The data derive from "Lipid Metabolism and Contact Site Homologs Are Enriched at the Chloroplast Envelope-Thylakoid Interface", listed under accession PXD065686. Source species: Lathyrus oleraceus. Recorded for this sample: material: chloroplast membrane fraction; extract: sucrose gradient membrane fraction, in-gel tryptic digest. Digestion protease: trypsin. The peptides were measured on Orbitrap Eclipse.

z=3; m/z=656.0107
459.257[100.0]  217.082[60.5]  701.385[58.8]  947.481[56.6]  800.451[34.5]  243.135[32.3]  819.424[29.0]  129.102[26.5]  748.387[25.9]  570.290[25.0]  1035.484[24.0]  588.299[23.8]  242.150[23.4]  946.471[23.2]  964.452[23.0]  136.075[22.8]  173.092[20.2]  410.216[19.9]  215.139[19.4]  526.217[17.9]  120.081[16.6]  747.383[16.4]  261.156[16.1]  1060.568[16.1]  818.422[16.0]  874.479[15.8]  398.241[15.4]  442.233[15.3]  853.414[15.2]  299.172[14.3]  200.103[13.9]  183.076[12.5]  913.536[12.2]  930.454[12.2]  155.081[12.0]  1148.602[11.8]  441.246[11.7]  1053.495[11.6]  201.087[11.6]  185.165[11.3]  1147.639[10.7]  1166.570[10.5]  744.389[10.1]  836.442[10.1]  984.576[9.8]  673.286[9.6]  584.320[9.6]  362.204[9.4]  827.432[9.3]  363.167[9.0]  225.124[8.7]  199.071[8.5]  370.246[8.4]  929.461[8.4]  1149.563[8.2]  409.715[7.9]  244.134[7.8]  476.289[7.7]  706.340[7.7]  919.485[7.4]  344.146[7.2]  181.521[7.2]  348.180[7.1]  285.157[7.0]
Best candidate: EAIDDFKYALVLEPTNK (prob. 0.99)
Modified residues: none
Theoretical neutral mass: 1965.0095 Da
Precursor error: +0.4 ppm
Matched intensity: 54%
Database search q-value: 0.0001
Interpreted peaks: immonium F 120.081, y1-H2O+ 129.102, immonium Y 136.075, a2+ 173.092, b2-H2O+ 183.076, b2+ 201.087, LE-CO internal 215.139, LE-H2O internal 225.124, LE internal 243.135, y2+ 261.156, IDD internal 344.146, y3+ 362.204, y4-H2O+ 441.246, y4-NH3+ 442.233, y4+ 459.257, KYAL internal 476.289, b5-H2O+ 526.217, y5-H2O+ 570.290, y5+ 588.299, b6-H2O+ 673.286, y6+ 701.385, y7+ 800.451, y14-NH3++ 818.422, y8+ 913.536, b8-H2O+ 964.452, y9+ 984.576, b9-H2O+ 1035.484, b9+ 1053.495, y10+ 1147.639, b10+ 1166.570